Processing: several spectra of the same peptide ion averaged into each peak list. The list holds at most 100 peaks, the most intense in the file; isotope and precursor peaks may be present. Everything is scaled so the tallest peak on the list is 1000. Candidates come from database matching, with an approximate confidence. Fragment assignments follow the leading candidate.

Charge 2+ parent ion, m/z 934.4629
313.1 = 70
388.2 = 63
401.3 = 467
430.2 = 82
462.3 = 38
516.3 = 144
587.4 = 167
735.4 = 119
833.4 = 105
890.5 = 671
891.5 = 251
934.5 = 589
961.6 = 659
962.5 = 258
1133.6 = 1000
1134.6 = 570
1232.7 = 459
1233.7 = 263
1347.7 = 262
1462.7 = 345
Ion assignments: y3 +LLR at 401.3, y4 +D at 516.3, y5 +A at 587.4, y7 +VF at 833.4, y8 +G at 890.5, y9 +A at 961.6, y11 +TA at 1133.6, y12 +V at 1232.7, y13 +D at 1347.7, y14 +N[Deamidated] at 1462.7, b8 at 735.4, b5-H2O at 388.2, y8+i at 891.5, y9+i at 962.5, y11+i at 1134.6, y12+i at 1233.7
First choice: GYGAGN[Deamidated]DVTAAGVFADLLR
Confidence in the match: firm
Modifications: deamidation on N6
Monoisotopic mass: 1866.9112 Da
Matched intensity: 88%
Bonds covered: 10 of 18
From protein: Bifunctional aspartokinase/homoserine dehydrogenase 1 (thrA, P00561)

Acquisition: In terms of species, the sample is from Escherichia coli. Ion dissociation was performed by HCD. The fragment scans are low resolution (about ±0.5 m/z).